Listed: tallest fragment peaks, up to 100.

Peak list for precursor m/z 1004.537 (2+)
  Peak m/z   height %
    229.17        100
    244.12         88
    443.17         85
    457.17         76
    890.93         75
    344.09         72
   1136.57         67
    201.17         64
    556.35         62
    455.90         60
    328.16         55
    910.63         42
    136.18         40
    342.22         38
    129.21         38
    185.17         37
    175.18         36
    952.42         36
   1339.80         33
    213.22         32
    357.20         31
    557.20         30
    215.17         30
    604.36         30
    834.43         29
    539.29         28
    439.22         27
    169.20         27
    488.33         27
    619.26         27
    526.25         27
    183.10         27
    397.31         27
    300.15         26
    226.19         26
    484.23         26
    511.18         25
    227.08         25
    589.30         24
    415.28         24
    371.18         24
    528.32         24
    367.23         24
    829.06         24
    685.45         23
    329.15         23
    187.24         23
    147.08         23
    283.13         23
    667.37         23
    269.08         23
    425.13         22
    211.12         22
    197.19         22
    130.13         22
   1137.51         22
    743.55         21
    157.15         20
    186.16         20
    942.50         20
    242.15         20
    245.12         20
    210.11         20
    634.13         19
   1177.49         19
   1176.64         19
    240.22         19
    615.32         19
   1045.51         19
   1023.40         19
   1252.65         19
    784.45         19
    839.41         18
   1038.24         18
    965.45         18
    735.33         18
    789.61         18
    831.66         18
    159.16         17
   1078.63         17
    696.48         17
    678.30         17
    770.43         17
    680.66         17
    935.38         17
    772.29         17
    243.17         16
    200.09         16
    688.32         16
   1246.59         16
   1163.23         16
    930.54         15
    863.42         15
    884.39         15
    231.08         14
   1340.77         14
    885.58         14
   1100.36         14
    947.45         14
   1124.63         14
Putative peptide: LDLDVLSQTAYTTVMLPK
Assignment confidence: confident, 99%
Chemical formula: C90H150N20O29S | Intensity explained: 35% | Backbone bonds with an ion: 15 of 17 | From protein: Citrate lyase (Beta subunit) (MSMEI_4596, I7G5V7) | Residues: 73-90 | Organism: Mycolicibacterium smegmatis | Precursor neutral mass: 2007.059 Da | Stretches of unproven order: L1-D2, T13-V14
Peak identities: 129.21 [y(1)-H2O]; 136.18 [immonium Y]; 147.08 [y(1)]; 201.17 [a(2)]; 211.12 [b(2)-H2O]; 226.19 [y(2)-H2O]; 229.17 [b(2)]; 244.12 [y(2)]; 342.22 [b(3)]; 357.20 [y(3)]; 439.22 [b(4)-H2O]; 457.17 [b(4)]; 488.33 [y(4)]; 528.32 [a(5)]; 556.35 [b(5)]; 557.20 [b(5) isotope]; 688.32 [y(6)]; 789.61 [y(7)]; 884.39 [b(8)]; 890.93 [y(16)++]; 952.42 [y(8)]; 1023.40 [y(9)]; 1124.63 [y(10)]; 1252.65 [y(11)]; 1339.80 [y(12)]; 1340.77 [y(12) isotope]

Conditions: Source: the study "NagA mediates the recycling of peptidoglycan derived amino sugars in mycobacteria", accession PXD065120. Sample origin: Mycolicibacterium smegmatis. The protease used was trypsin. Data acquired on Orbitrap Fusion. Fragments were measured at unit resolution, so match them within 0.5 m/z.